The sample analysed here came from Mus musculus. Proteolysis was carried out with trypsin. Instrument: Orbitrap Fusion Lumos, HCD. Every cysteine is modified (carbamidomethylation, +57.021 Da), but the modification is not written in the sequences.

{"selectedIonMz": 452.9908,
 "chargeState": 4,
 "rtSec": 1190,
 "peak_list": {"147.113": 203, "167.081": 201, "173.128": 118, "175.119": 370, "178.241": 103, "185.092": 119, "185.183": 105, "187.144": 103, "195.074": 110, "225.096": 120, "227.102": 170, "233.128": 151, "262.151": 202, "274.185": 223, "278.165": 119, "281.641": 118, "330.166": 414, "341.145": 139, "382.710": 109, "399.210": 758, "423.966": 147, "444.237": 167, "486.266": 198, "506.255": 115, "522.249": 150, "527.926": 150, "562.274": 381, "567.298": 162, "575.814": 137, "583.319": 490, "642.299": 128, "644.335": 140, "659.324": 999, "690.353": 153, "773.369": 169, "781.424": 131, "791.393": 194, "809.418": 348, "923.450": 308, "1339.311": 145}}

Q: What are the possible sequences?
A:
- VKTDRPLPENPYHSR 99%

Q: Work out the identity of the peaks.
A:
175.119 y1 +R
262.151 y2 +S
399.210 y3 +H
562.274 y4 +Y
281.641 y4²⁺
659.324 y5 +P
330.166 y5²⁺
773.369 y6 +N
791.393 y13²⁺
527.926 y13³⁺
575.814 b10²⁺
642.299 y5-NH3
583.319 b5-NH3
567.298 b10-NH3²⁺
225.096 internal HS
227.102 internal PE
341.145 internal PEN

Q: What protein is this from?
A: NADH dehydrogenase [ubiquinone] 1 alpha subcomplex subunit 8 (Ndufa8, Q9DCJ5), residues 131 to 145.